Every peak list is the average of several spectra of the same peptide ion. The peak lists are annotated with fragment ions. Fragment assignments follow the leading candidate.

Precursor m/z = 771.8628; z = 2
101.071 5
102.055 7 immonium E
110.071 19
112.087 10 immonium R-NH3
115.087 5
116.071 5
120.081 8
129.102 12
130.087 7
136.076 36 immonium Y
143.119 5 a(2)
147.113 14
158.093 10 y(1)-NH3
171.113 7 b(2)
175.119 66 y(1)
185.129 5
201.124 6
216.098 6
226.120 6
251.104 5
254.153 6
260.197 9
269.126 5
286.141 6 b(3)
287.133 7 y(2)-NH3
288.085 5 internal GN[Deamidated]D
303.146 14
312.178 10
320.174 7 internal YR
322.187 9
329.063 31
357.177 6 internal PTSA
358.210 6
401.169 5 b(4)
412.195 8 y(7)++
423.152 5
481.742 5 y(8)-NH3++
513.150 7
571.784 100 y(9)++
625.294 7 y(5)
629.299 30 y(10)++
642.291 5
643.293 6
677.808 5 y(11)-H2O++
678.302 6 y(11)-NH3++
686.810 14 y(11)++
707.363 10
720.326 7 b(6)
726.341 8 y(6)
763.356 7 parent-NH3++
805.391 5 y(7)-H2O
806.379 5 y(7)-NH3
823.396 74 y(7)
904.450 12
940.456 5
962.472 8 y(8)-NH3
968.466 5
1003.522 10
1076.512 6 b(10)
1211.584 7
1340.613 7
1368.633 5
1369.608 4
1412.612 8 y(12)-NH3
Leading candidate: LGN[Deamidated]DYRPTSAYER 99%
Modifications: deamidation on N3 | Molecular formula: C66H99N19O24 | Matched intensity: 63% | Cleavages seen: 8 of 12 | Species: Escherichia coli | Stretches of unproven order: L1-G2, Y5-R6, S9-A10, Y11-E12

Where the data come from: Organism: Escherichia coli. Fragmentation used: HCD.